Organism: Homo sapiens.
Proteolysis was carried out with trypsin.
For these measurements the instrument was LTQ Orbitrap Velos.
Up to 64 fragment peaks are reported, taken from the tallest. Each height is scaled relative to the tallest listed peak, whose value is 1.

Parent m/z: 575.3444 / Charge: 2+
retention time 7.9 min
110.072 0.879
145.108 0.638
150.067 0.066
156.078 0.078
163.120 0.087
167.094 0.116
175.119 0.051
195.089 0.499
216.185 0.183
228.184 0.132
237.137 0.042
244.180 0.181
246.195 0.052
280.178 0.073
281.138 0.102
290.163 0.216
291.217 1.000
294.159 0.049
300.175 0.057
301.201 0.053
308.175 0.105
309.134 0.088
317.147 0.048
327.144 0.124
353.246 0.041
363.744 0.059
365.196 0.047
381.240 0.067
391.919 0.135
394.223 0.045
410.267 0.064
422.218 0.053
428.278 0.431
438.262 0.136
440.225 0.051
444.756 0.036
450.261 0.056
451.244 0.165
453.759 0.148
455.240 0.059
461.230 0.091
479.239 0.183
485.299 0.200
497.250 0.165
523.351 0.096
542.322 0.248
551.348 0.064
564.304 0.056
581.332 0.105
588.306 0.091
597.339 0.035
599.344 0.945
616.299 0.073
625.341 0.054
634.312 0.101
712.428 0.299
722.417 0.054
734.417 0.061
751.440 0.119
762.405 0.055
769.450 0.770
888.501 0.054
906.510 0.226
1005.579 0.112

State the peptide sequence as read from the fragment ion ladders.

The uncharged mass of the precursor at m/z 575.3444 (2+) is 1148.674 Da.

With water plus a proton (19.018) as the starting point, the y ladder from the C-terminus reads:
y1 291.217: +272.199 = K(+144.10)
y2 428.278: +137.061 = H
y3 485.299: +57.021 = G
y4 542.322: +57.023 = G
y5 599.344: +57.022 = G
y6 712.428: +113.084 = L/I
y7 769.450: +57.022 = G
y8 906.510: +137.060 = H
Remaining mass between the last y ion and MH+: 243.17 = V with the terminal +144.10

From the N-terminus, the b series, with one proton (1.007) as its origin:
b1 244.180: +243.173 = V with the terminal +144.10
b2 381.240: +137.060 = H
b3 438.262: +57.022 = G
b4 551.348: +113.086 = L/I
b(n) 722.417: +171.069 = a gap (could be G + N, in either order)
The whole peptide (MH+ - H2O) lies 409.25 above the last b ion, matching a gap (could be H + K(+144.10), in either order)

Peptide: [+144.1021]-VHGIGGGHK[+144.1021] | calculated mass: 1148.666 Da. The ladders do not distinguish L from I.

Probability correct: 99%
Annotation: 291.217 y(1) | 428.278 y(2) | 485.299 y(3) | 542.322 y(4) | 599.344 y(5) | 300.175 y(5)^2+ | 712.428 y(6) | 769.450 y(7) | 906.510 y(8) | 453.759 y(8)^2+ | 244.180 b(1) | 381.240 b(2) | 438.262 b(3) | 551.348 b(4) | 722.417 b(7) | 216.185 a(1) | 353.246 a(2) | 410.267 a(3) | 523.351 a(4) | 167.094 int. HG-CO | 195.089 int. HG | 308.175 int. HGI | 309.134 int. GGGH | 365.196 int. HGIG | 110.072 imm(H)